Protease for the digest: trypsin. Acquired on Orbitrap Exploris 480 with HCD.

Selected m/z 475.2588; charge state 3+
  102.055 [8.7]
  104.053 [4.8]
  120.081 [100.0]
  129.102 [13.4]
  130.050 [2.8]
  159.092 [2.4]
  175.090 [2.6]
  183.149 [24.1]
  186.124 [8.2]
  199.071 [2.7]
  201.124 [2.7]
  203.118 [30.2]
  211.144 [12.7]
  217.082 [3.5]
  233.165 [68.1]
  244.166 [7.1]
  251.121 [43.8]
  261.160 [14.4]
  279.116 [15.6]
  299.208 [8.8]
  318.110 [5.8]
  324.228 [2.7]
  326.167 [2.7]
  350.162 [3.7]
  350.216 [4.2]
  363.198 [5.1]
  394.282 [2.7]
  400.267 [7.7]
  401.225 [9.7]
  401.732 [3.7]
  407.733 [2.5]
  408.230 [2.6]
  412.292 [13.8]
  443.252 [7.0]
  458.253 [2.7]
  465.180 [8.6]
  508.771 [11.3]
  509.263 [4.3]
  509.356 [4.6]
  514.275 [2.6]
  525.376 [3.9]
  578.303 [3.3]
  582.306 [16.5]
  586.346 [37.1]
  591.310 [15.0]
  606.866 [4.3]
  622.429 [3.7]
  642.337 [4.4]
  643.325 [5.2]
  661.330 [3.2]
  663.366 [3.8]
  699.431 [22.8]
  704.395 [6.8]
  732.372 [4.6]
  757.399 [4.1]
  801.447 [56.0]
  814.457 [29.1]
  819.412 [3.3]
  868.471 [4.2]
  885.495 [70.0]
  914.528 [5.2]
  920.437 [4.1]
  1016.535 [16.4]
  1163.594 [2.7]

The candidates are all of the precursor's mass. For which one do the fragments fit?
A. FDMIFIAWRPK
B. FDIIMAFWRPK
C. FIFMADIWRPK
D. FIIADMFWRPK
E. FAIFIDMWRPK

Choose C, FIFMADIWRPK. Matched b and y fragment ions: 3 for A, 3 for B, 15 for C, 6 for D and 3 for E.

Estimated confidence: 99%
Marked peaks:
244.166: y2
400.267: y3
586.346: y4
699.431: y5
350.216: y5 2+
814.457: y6
407.733: y6 2+
885.495: y7
443.252: y7 2+
1016.535: y8
508.771: y8 2+
1163.594: y9
582.306: y9 2+
261.160: b2
408.230: b3
129.102: y1-H2O
868.471: y7-NH3
233.165: a2
251.121: FM-CO internal
279.116: FM internal
318.110: MAD internal
465.180: FMAD internal
104.053: M immonium
120.081: F immonium
159.092: W immonium